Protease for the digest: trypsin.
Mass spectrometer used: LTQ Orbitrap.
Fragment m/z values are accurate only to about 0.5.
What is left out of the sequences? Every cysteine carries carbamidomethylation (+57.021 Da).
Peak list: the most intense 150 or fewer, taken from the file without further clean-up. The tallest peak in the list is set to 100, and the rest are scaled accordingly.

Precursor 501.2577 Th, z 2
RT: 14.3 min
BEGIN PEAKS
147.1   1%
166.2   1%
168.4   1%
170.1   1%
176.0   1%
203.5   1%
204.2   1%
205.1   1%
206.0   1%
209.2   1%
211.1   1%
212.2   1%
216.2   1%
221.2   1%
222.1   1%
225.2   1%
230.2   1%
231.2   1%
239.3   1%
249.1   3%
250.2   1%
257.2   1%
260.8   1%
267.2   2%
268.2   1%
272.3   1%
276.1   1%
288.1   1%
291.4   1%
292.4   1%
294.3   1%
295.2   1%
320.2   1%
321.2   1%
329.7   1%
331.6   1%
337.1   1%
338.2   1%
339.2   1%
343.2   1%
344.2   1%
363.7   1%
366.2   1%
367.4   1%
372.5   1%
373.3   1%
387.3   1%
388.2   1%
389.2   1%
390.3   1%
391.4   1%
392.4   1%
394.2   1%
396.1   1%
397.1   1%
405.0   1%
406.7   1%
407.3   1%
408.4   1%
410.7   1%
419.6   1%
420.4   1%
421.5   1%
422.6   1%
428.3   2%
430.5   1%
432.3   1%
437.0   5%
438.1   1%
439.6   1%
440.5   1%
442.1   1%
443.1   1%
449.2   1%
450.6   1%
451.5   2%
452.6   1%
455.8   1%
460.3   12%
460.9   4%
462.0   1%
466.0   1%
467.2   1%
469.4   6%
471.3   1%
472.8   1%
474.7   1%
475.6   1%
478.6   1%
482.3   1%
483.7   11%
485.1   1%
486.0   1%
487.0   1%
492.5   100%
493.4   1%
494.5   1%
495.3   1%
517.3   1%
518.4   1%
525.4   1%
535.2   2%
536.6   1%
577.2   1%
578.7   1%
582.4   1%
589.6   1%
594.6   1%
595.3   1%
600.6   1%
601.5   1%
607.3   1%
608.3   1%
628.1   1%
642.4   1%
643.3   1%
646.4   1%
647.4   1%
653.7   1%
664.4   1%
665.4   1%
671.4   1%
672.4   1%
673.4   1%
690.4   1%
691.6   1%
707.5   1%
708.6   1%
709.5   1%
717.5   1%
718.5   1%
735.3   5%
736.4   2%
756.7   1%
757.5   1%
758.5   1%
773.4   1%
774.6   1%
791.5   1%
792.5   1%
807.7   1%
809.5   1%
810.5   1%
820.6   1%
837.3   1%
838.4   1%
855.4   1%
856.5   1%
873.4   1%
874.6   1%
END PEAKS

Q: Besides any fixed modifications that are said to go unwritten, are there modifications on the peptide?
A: Yes. The peptide carries the following: oxidation on M7.

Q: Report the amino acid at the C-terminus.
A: K, that is, lysine.

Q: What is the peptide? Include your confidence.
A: EHAEKLM[Oxidation]K
Conf.: confident

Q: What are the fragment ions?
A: 249.1 is b2-H2O, 437.0 is y7++, 492.5 is precursor-H2O++, 735.3 is y6, 736.4 is y6 isotope

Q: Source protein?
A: Ferritin heavy chain (Fth1, P09528), residues 65 to 72; it is shared, with other genes numbering 1.